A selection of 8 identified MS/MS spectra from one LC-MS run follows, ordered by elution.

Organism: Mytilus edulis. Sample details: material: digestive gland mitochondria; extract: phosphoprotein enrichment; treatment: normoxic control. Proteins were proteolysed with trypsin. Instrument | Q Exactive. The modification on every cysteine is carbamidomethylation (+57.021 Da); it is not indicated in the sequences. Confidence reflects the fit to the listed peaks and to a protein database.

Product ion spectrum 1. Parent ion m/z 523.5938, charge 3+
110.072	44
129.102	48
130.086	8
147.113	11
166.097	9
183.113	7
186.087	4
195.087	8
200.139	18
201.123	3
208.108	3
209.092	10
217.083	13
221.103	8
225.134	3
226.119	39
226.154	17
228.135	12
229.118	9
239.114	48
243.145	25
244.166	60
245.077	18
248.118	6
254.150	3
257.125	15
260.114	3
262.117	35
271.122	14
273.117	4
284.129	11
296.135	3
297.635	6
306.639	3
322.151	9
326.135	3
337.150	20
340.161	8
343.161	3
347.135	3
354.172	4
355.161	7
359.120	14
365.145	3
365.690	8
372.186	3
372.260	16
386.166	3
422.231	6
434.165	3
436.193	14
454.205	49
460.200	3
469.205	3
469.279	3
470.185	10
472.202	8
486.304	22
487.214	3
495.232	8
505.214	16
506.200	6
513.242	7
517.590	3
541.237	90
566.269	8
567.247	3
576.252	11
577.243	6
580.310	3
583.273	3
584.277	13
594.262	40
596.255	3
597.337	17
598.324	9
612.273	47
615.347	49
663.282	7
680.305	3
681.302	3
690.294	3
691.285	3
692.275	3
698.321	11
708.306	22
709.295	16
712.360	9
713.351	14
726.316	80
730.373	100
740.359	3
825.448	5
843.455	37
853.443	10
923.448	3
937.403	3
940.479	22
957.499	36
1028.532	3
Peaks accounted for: {"147.113": "y1 +K", "244.166": "y2 +P", "372.260": "y3 +K", "486.304": "y4 +N", "615.347": "y5 +E", "730.373": "y6 +D", "365.690": "y6^2", "843.455": "y7 +L", "422.231": "y7^2", "957.499": "y8 +N", "1028.532": "y9 +A", "239.114": "b2 +HT", "340.161": "b3 +T", "454.205": "b4 +N", "541.237": "b5 +S", "271.122": "b5^2", "612.273": "b6 +A", "306.639": "b6^2", "726.316": "b7 +N", "129.102": "y1-18", "130.086": "y1-17", "226.154": "y2-18", "469.279": "y4-17", "597.337": "y5-18", "598.324": "y5-17", "712.360": "y6-18", "713.351": "y6-17", "825.448": "y7-18", "940.479": "y8-17", "221.103": "b2-18", "322.151": "b3-18", "436.193": "b4-18", "262.117": "b5-18^2", "594.262": "b6-18", "297.635": "b6-18^2", "708.306": "b7-18", "709.295": "b7-17", "937.403": "b9-17", "469.205": "b9-17^2", "513.242": "a5", "584.277": "a6", "698.321": "a7", "517.590": "parent-18^3", "186.087": "internal-AN", "200.139": "internal-NL-28", "201.123": "internal-LD-28", "217.083": "internal-DE-28", "228.135": "internal-NL", "229.118": "internal-LD", "243.145": "internal-NK", "245.077": "internal-DE", "273.117": "internal-NSA", "343.161": "internal-NLD", "359.120": "internal-DEN", "372.186": "internal-ENK", "472.202": "internal-NLDE", "487.214": "internal-DENK", "110.072": "immonium H"}
Call: HTTNSANLDENKPK
Match confidence: 99%
PTMs: none | Calculated mass: 1567.7590 Da | Precursor error: +0.3 ppm

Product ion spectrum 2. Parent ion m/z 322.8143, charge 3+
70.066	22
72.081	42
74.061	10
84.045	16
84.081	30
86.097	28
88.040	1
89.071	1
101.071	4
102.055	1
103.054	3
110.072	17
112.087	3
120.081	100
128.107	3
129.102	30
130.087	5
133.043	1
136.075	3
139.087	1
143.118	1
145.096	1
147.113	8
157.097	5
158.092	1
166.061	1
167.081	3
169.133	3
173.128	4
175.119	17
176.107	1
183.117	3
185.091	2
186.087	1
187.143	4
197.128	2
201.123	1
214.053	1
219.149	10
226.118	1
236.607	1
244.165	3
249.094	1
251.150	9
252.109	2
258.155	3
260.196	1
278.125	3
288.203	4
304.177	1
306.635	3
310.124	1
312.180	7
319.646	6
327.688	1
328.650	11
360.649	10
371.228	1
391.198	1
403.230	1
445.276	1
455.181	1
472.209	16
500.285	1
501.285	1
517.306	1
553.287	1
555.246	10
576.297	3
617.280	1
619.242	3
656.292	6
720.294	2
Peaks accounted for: {"175.119": "y1 +R", "312.180": "y2 +H", "472.209": "y3 +C", "236.607": "y3^2", "619.242": "y4 +M(+15.99)", "310.124": "y4^2", "720.294": "y5 +T", "360.649": "y5^2", "158.092": "y1-17", "455.181": "y3-17", "555.246": "y4-64", "278.125": "y4-64^2", "656.292": "y5-64", "328.650": "y5-64^2", "219.149": "a2", "173.128": "internal-VT-28", "201.123": "internal-VT", "72.081": "immonium V", "74.061": "immonium T", "110.072": "immonium H", "112.087": "immonium R-17", "120.081": "immonium F", "133.043": "immonium C(cam)"}
Call: FVTM(+15.99)CHR
Match confidence: 99%
PTMs: oxidation on M4 | Calculated mass: 965.4211 Da | Precursor error: -0.1 ppm

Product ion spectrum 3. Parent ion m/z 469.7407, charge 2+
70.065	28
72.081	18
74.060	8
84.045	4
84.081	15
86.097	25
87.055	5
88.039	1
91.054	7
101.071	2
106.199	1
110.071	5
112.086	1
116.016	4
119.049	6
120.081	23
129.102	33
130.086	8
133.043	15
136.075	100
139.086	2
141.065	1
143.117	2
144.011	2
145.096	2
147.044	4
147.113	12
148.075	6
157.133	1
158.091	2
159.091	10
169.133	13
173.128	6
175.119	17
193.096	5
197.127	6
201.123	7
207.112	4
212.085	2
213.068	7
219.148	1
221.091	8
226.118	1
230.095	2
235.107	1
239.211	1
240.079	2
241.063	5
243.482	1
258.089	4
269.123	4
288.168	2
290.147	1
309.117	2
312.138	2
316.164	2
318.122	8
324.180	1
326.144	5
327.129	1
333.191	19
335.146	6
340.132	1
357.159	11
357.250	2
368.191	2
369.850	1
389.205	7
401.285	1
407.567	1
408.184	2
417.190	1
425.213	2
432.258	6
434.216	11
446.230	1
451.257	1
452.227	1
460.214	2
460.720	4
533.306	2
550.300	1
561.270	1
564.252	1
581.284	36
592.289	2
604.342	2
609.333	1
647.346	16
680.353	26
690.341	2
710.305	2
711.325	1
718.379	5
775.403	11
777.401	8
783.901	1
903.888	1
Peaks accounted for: {"147.113": "y1 +K", "333.191": "y2 +W", "432.258": "y3 +V", "533.306": "y4 +T", "604.342": "y5 +A", "718.379": "y6 +N", "775.403": "y7 +G", "221.091": "b2 +YG", "129.102": "y1-18", "130.086": "y1-17", "316.164": "y2-17", "193.096": "a2", "72.081": "immonium V", "74.060": "immonium T", "84.081": "immonium K-17", "87.055": "immonium N", "136.075": "immonium Y", "159.091": "immonium W"}
Call: YGNATVWK
Match confidence: 99%
PTMs: none | Calculated mass: 937.4658 Da | Precursor error: +1.2 ppm
Another precursor seems to contribute: CPVFVCR [z=2] - y1 175.119, b2 258.089, y2 335.146, b3 357.159, y3 434.216, y4 581.284, y5 680.353, y6 777.401

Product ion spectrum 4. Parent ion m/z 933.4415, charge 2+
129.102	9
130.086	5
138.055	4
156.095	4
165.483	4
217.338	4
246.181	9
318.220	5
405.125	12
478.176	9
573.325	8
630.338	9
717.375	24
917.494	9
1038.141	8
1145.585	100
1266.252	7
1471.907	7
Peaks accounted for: {"246.181": "y2 +VK", "573.325": "y5 +PTE", "630.338": "y6 +G", "717.375": "y7 +S", "917.494": "y9 +SI", "1145.585": "y11 +PM", "478.176": "b5", "129.102": "y1-18", "130.086": "y1-17", "405.125": "internal-SSDD"}
Call: STSSDDKPMSISGPTEVK
Match confidence: 90%
PTMs: none | Calculated mass: 1864.8724 Da | Precursor error: -2.1 ppm

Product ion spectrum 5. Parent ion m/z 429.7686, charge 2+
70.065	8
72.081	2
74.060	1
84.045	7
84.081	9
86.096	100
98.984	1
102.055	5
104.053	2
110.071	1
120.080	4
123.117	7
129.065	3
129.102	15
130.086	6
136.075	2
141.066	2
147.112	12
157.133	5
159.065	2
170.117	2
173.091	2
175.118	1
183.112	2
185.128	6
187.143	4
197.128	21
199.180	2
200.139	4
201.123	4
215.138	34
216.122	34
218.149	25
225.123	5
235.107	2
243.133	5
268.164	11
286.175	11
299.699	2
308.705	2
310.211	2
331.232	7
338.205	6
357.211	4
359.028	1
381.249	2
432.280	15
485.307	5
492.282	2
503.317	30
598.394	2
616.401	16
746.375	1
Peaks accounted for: {"147.112": "y1 +K", "218.149": "y2 +A", "331.232": "y3 +I", "432.280": "y4 +T", "503.317": "y5 +A", "616.401": "y6 +L", "308.705": "y6^2", "243.133": "b2 +EL", "129.102": "y1-18", "130.086": "y1-17", "200.139": "y2-18", "201.123": "y2-17", "485.307": "y5-18", "598.394": "y6-18", "299.699": "y6-18^2", "225.123": "b2-18", "338.205": "b3-18", "102.055": "a1", "215.138": "a2", "157.133": "internal-LA-28", "173.091": "internal-AT", "185.128": "internal-LA", "268.164": "internal-LAT-18", "286.175": "internal-LAT", "357.211": "internal-ATIA", "74.060": "immonium T", "84.045": "immonium E-18", "84.081": "immonium K-17", "86.096": "immonium L/I"}
Call: ELLATIAK
Match confidence: 99%
PTMs: none | Calculated mass: 857.5222 Da | Precursor error: +0.5 ppm

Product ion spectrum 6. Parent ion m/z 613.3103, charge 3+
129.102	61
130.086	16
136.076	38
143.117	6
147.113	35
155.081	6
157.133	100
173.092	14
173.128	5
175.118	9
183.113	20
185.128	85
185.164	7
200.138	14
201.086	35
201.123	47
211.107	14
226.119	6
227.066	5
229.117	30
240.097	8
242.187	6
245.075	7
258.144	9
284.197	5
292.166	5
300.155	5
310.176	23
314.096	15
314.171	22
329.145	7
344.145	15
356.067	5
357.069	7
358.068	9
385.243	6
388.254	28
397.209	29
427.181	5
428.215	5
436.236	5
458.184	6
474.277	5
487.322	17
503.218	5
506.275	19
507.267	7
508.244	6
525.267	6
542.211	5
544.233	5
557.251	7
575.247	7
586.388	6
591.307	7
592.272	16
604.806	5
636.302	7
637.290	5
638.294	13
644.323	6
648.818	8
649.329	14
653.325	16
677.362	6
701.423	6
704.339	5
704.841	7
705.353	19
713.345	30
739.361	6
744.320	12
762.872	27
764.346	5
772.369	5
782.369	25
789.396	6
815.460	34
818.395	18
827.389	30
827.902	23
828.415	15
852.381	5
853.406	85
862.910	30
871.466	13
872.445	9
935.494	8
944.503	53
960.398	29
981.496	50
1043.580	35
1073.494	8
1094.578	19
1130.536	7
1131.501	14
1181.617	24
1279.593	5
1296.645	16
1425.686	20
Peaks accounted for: {"147.113": "y1 +K", "310.176": "y2 +Y", "397.209": "y3 +S", "525.267": "y4 +Q", "653.325": "y5 +Q", "782.369": "y6 +E", "853.406": "y7 +A", "981.496": "y8 +K", "1094.578": "y9 +L", "1181.617": "y10 +S", "591.307": "y10^2", "1296.645": "y11 +D", "648.818": "y11^2", "1425.686": "y12 +E", "713.345": "y12^2", "762.872": "y13^2 +V", "827.389": "y14^2 +E", "862.910": "y15^2 +A", "185.128": "b2 +LA", "314.171": "b3 +E", "129.102": "y1-18", "130.086": "y1-17", "292.166": "y2-18", "508.244": "y4-17", "636.302": "y5-17", "764.346": "y6-18", "704.339": "y12-18^2", "704.841": "y12-17^2", "818.395": "y14-18^2", "157.133": "a2", "173.092": "internal-AE-28", "173.128": "internal-SL-28", "183.113": "internal-SL-18", "200.138": "internal-KA", "201.086": "internal-AE", "201.123": "internal-SL", "211.107": "internal-EV-18", "227.066": "internal-ED-18", "229.117": "internal-EV", "242.187": "internal-LK", "245.075": "internal-ED", "300.155": "internal-AEV", "329.145": "internal-AEQ", "344.145": "internal-VED", "136.076": "immonium Y"}
Call: LAEVEDSLKAEQQSYK
Match confidence: 99%
PTMs: none | Calculated mass: 1836.9105 Da | Precursor error: -0.8 ppm

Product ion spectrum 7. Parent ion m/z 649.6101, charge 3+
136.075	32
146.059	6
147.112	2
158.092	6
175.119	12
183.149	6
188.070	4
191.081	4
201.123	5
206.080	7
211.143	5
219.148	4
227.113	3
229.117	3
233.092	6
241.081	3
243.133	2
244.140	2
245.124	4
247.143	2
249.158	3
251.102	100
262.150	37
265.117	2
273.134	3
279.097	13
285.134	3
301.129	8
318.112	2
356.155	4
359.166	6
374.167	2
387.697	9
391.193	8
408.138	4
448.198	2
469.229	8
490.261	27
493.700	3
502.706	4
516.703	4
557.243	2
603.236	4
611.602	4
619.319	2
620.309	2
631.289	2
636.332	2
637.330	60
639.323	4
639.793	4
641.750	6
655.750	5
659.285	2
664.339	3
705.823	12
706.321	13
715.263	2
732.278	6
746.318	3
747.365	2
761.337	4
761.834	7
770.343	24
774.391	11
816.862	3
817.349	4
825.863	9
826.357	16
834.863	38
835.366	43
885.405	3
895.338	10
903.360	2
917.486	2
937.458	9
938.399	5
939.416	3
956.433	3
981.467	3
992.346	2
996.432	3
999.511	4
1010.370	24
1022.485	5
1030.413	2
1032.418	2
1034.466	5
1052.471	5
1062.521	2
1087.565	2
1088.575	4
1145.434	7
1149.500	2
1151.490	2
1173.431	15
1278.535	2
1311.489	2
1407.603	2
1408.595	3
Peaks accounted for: {"175.119": "y1 +R", "262.150": "y2 +S", "391.193": "y3 +E", "490.261": "y4 +V", "637.330": "y5 +F", "774.391": "y6 +H", "387.697": "y6^2", "937.458": "y7 +Y", "469.229": "y7^2", "1052.471": "y8 +D", "705.823": "y11^2 +DSR", "770.343": "y12^2 +E", "834.863": "y13^2 +E", "279.097": "b2 +DY", "408.138": "b3 +E", "895.338": "b7", "1010.370": "b8 +D", "1173.431": "b9 +Y", "655.750": "b10^2 +H", "158.092": "y1-17", "244.140": "y2-18", "245.124": "y2-17", "374.167": "y3-17", "619.319": "y5-18", "620.309": "y5-17", "1034.466": "y8-18", "639.793": "y10-17^2", "761.337": "y12-18^2", "761.834": "y12-17^2", "825.863": "y13-18^2", "826.357": "y13-17^2", "992.346": "b8-18", "251.102": "a2", "1145.434": "a9", "201.123": "internal-VE-28", "219.148": "internal-FV-28", "229.117": "internal-VE", "247.143": "internal-FV", "273.134": "internal-YH-28", "285.134": "internal-HF", "301.129": "internal-YH", "359.166": "internal-DSR", "448.198": "internal-YHF", "136.075": "immonium Y", "706.321": "y11^2 iso1", "835.366": "y13^2 iso1"}
Call: DYEEDSRDYHFVESR
Match confidence: 98%
PTMs: none | Calculated mass: 1945.8078 Da | Precursor error: +0.3 ppm

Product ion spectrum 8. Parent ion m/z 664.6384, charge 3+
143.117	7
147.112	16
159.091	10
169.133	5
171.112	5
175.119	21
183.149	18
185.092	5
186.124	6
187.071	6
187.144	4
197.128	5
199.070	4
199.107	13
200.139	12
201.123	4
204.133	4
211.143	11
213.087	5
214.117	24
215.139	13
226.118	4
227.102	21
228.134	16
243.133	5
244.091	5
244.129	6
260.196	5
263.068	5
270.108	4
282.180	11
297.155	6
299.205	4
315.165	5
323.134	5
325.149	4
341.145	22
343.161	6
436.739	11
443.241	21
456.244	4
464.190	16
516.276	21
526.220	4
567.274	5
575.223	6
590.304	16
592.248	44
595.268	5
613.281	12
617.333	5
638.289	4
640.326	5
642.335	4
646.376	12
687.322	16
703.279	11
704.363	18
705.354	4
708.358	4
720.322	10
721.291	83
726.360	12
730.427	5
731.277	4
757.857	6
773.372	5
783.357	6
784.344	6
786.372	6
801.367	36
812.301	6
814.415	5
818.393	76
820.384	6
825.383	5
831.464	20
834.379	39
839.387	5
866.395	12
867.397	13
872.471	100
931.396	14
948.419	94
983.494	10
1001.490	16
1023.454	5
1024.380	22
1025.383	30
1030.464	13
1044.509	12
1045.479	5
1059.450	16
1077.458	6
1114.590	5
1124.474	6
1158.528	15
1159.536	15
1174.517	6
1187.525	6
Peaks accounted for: {"175.119": "y1 +R", "464.190": "y3 +CE", "592.248": "y4 +Q", "721.291": "y5 +E", "834.379": "y6 +I", "948.419": "y7 +N", "1077.458": "y8 +E", "1174.517": "y9 +P", "186.124": "b2 +KG", "443.241": "b4 +WA", "590.304": "b5 +F", "704.363": "b6 +N", "818.393": "b7 +N", "1044.509": "b9 +PE", "1158.528": "b10 +N", "575.223": "y4-17", "703.279": "y5-18", "931.396": "y7-17", "1059.450": "y8-18", "687.322": "b6-17", "801.367": "b7-17", "199.107": "internal-PE-28", "200.139": "internal-NI-28", "215.139": "internal-IE-28", "227.102": "internal-PE", "228.134": "internal-NI", "243.133": "internal-IE", "244.091": "internal-EN", "323.134": "internal-NPE-18", "341.145": "internal-NPE", "159.091": "immonium W", "1159.536": "b10 iso1"}
Call: KGWAFNNPENIEQCER
Match confidence: 99%
PTMs: only the fixed ones | Calculated mass: 1990.8956 Da | Precursor error: -1.1 ppm